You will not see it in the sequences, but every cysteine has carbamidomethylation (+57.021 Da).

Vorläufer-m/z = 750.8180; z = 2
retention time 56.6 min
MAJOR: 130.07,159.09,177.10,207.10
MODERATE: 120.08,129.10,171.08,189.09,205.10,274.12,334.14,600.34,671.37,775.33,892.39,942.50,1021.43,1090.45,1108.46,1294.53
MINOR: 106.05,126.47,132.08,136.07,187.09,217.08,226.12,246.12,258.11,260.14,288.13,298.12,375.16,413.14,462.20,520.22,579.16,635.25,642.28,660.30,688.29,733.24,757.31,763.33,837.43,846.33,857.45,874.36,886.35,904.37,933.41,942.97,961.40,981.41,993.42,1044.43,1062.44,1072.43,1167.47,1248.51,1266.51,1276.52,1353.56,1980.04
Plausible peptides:
  GFEWDKEESWTS - very strong, 99%
Modified residues: none; Chemical formula: C68H89N15O24; Mass error: +0.6 ppm; From protein: Uncharacterized protein (SMACR_00711, A0A8S8ZSX0); Location: 137-148; Protein's organism: Sordaria macrospora; Precursor neutral mass: 1499.621 Da; Peptide ends: one end was not made by the enzyme
Annotation: 106.05: y1+; 120.08: imm. F; 159.09: imm. W; 177.10: a2+; 187.09: b2-H2O+; 189.09: y2-H2O+; 205.10: b2+; 207.10: y2+; 217.08: int. ES; 246.12: int. SW-CO; 260.14: int. WT-CO; 274.12: int. SW; 288.13: int. WT; 334.14: b3+; 375.16: y3-H2O+; 462.20: y4-H2O+; 520.22: b4+; 635.25: b5+; 874.36: b7-H2O+; 892.39: b7+; 981.41: y8+; 1021.43: b8+; 1090.45: b9-H2O+; 1108.46: b9+; 1276.52: b10-H2O+; 1294.53: b10+

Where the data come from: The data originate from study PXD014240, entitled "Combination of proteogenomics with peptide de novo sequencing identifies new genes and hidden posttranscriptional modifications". Origin (species): Sordaria macrospora. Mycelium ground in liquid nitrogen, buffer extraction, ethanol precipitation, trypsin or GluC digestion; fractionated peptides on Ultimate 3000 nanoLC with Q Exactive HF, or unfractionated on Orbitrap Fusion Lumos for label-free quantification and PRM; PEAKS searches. Conditions of this sample: strain: R19027 (wild type); genotype: wild type; genome: PRJNA391581; material: mycelium; time: 7 days; medium: BMM liquid medium; method: trypsin digestion, pH 8. For digestion, trypsin was used.